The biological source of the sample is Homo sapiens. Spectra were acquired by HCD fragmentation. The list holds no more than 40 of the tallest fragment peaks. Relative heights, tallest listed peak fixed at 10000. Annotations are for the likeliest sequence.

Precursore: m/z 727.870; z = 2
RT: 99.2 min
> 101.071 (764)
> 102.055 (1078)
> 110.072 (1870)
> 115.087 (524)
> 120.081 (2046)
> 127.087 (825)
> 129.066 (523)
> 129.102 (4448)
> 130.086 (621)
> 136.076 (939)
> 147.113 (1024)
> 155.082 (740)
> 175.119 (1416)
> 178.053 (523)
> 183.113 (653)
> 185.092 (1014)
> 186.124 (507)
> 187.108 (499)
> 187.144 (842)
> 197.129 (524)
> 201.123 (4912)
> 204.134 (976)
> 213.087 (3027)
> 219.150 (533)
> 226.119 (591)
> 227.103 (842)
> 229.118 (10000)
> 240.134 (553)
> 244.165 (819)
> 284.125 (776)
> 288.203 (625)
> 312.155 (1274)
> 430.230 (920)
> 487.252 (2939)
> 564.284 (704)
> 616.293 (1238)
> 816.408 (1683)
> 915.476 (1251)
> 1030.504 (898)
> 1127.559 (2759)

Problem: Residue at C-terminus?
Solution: Residue: lysine (K).

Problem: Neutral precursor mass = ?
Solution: Take the m/z, subtract 1.00728, multiply what remains by 2, and you get 1453.725 Da.

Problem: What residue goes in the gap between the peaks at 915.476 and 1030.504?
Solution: Gap 115.028: aspartate (D), residue mass 115.027.

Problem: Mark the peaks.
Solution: {"229.118": "b2", "201.123": "a2", "129.102": "y1-H2O", "213.087": "int(PD)", "487.252": "y5", "1127.559": "y11", "816.408": "y8", "312.155": "int(VPD)", "915.476": "y9", "616.293": "y6", "102.055": "immonium E", "147.113": "y1", "185.092": "int(PD-CO)", "204.134": "y2", "430.230": "y4", "1030.504": "y10", "227.103": "int(PE)", "127.087": "int(GP-CO)", "284.125": "int(EGP)", "155.082": "int(GP)", "564.284": "y11^2+", "130.086": "y1-NH3", "197.129": "int(VP)", "186.124": "y2-H2O", "187.108": "y2-NH3"}

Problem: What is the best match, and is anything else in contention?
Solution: VEVPDVSLEGPEGK
Certainty: 99%

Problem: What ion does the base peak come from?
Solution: m/z 229.118 is assigned as b2, that is, the first 2 residues (VE), charge 1+.

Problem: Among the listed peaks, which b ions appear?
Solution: b2.

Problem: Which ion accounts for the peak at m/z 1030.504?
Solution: At m/z 1030.504 the ion is y10, which denotes the last 10 residues (DVSLEGPEGK), charge 1+.

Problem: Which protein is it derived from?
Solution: Neuroblast differentiation-associated protein AHNAK (AHNAK, Q09666), residues 1292 to 1305.